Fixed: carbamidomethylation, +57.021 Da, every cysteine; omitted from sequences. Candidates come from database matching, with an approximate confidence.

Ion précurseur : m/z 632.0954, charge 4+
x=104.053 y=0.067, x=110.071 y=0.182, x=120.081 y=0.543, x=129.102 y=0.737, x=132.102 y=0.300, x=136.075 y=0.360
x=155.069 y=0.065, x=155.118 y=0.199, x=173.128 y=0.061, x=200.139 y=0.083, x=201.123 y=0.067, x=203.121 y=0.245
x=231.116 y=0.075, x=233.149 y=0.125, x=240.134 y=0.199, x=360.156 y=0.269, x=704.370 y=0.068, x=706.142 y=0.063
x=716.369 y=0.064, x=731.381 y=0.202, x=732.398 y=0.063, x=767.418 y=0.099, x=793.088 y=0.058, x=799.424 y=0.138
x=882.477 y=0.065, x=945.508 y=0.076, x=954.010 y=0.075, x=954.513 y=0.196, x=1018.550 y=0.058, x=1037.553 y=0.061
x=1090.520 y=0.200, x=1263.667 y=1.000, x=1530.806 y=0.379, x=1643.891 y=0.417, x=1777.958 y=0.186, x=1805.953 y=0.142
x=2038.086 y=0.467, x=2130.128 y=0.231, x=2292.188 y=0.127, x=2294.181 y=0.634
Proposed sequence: VMEKPSPLLVGREFVRQYYTL
Certainty: very likely
PTMs: none
Chemical formula: C117H185N29O31S
Calculated mass: 2524.3512 Da
Intensity explained: 42%
Observed mass: 2524.352 Da
Peak labels: 104.053 = imm M, 120.081 = imm F, 132.102 = y1, 136.075 = imm Y, 203.121 = a2, 231.116 = b2, 233.149 = y2, 360.156 = b3, 716.369 = y11²⁺, 882.477 = b8, 1530.806 = y12, 1643.891 = y13, 2038.086 = y17, 2130.128 = b18

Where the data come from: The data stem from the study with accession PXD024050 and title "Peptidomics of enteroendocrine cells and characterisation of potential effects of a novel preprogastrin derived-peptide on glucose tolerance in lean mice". The analysed material came from Mus musculus. Protease: none. The spectra were recorded on Q Exactive.